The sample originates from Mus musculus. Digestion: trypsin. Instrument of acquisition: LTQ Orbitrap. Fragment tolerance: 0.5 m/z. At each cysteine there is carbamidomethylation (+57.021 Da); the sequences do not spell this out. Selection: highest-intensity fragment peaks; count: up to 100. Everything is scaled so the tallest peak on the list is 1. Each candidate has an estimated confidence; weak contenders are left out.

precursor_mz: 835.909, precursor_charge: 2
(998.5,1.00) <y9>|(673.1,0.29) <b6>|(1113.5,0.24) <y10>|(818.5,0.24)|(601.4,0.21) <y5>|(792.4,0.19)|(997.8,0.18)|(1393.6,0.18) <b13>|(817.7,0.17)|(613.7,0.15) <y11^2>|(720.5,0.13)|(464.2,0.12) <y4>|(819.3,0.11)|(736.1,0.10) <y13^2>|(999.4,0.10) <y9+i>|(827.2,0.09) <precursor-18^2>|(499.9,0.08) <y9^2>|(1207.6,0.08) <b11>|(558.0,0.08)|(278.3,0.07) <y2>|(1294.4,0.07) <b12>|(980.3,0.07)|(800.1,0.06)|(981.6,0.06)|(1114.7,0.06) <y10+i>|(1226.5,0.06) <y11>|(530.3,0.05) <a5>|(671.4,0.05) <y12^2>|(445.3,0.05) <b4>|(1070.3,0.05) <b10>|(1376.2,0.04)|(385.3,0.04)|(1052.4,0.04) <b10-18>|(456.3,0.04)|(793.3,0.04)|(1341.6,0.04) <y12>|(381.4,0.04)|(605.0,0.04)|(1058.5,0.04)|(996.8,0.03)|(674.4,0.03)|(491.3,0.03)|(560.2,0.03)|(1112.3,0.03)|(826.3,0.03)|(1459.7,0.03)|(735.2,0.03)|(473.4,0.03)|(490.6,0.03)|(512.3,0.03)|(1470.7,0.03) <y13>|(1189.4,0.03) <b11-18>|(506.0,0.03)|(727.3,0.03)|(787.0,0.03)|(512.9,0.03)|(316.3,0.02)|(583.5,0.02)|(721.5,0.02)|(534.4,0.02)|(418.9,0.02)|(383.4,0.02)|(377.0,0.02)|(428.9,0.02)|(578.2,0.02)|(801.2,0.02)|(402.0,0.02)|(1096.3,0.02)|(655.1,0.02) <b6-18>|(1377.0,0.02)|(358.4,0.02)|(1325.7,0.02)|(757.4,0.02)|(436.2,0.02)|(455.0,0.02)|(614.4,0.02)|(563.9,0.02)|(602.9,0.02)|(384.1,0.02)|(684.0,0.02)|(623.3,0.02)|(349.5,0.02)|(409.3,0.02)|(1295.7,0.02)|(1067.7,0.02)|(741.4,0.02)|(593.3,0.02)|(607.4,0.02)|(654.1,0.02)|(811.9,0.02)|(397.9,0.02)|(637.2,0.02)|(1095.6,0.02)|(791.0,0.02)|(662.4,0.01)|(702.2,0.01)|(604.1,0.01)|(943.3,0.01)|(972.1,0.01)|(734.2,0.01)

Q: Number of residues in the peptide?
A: Length: 15 residues.

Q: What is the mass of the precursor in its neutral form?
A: With 1.00728 as the proton mass, (m/z − 1.00728) × 2 = 1669.803 Da.

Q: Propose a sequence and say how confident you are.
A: {"AEEDIDPNSVHSVPR(+6.02)": 0.99}

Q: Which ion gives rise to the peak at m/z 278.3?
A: Assignment for m/z 278.3: y2, i.e. the last 2 residues (PR), charge 1+.

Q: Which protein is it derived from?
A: Fibulin-2 (Fbln2, P37889), residues 407 to 421.

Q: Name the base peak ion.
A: Ion: y9. m/z: 998.5. Corresponds to the last 9 residues (PNSVHSVPR), charge 1+.